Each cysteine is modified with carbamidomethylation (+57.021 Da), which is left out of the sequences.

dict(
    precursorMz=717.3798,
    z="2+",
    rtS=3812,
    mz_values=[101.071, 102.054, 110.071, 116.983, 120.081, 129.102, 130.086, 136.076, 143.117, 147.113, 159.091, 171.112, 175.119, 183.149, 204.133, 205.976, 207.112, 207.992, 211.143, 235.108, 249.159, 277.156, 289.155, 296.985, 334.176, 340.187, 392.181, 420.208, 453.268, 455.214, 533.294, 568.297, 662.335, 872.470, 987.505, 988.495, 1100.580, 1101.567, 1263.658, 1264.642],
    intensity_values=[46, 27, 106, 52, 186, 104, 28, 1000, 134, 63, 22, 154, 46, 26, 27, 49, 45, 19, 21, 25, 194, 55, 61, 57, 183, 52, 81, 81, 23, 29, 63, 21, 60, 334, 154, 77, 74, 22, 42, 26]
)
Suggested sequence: VAYLDPLELSEGK, 0.99
Formula: C65H104N14O22; Precursor mass error: +0.1 ppm; Share of listed intensity explained: 80%; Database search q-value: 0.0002; Protein: Basal cell adhesion molecule (BCAM, P50895); Taxon: Homo sapiens; Precursor neutral mass: 1432.745 Da; Order not shown by the fragments: V1-A2, P6-L7
Ion assignments: 136.076 (imm. Y) | 872.470 (y8) | 249.159 (internal-YL-CO) | 334.176 (b3) | 171.112 (b2) | 987.505 (y9) | 143.117 (a2) | 129.102 (y1-H2O) | 420.208 (y4) | 392.181 (internal-YLD) | 1100.580 (y10) | 533.294 (y5) | 147.113 (y1) | 662.335 (y6) | 277.156 (internal-YL) | 340.187 (internal-PLE) | 207.112 (internal-AY-CO) | 1263.658 (y11) | 455.214 (internal-DPLE) | 130.086 (y1-NH3) | 102.054 (imm. E) | 204.133 (y2) | 183.149 (internal-PL-CO) | 235.108 (internal-AY) | 453.268 (internal-PLEL) | 1101.567 (b10) | 211.143 (internal-PL)

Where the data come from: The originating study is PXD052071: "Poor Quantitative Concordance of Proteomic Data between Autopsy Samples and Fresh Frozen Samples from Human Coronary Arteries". This sample is of Homo sapiens origin. Sample details: material: left anterior descending coronary artery, proximal segment. Digestion was done with trypsin. The instrument in this experiment was Q Exactive HF; ions were fragmented by HCD.